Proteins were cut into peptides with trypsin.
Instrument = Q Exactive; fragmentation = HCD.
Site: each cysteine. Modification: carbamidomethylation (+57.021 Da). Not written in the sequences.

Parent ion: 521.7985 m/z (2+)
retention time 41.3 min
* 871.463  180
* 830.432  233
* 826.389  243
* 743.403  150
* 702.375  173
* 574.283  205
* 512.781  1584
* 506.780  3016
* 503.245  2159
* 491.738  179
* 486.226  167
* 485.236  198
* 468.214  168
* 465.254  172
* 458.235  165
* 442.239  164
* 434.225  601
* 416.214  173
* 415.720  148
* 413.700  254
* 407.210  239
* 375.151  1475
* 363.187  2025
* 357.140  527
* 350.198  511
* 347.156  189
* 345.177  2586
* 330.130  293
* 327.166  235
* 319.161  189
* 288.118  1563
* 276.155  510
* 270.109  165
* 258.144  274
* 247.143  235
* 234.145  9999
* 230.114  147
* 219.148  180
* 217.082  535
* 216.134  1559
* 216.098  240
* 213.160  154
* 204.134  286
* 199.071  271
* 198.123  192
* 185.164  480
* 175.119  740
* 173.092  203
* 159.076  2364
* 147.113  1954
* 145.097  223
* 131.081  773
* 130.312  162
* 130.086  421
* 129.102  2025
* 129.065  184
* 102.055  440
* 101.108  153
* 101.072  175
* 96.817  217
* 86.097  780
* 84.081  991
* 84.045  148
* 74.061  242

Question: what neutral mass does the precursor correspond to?
With 1.00728 as the proton mass, (m/z − 1.00728) × 2 = 1041.582 Da.

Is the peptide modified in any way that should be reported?
No, there is none to report.

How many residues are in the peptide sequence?
Residues: 9.

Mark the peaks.
y1 +K (147.113), y2 +E (276.155), y3 +S (363.187), y5 +PN (574.283), y6 +K (702.375), y7 +Q (830.432), y7++ (415.720), y8++ +V (465.254), b2 +IV (213.160), y1-H2O (129.102), y1-NH3 (130.086), y2-H2O (258.144), y3-H2O (345.177), y4-H2O++ (230.114), y7-NH3++ (407.210), a2 (185.164), Imm-E-H2O (84.045), Imm-K-NH3 (84.081), Imm-L/I (86.097), Imm-Q (101.072), Imm-K (101.108), Imm-E (102.055)

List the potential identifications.
IVQKPNSEK
Probability correct: 99%

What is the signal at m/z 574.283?
The peak at m/z 574.283 is assigned to y5, which represents the last 5 residues (PNSEK), charge 1+.

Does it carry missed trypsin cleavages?
Count: 0.

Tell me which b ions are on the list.
b2.

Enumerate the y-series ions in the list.
y1, y2, y3, y5, y6, y7 and y8.